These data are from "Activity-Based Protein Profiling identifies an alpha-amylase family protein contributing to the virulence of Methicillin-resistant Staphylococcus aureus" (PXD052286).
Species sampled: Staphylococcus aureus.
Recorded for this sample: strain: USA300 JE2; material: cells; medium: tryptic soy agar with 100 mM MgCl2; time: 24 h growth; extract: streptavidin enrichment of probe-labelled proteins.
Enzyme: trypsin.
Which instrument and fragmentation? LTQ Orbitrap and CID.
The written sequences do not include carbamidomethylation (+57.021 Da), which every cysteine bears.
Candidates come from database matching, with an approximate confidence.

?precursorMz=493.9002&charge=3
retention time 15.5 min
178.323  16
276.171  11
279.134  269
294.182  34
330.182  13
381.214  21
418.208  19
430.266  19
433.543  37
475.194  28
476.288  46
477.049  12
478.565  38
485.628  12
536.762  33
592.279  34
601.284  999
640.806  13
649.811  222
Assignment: VESHNHPSAIEPY
Probability: 0.75
Runners-up: something else (0.25)
Assignments: 279.134: y2, 536.762: b10++, 601.284: b11++, 649.811: b12++, 592.279: b11-H2O++, 640.806: b12-H2O++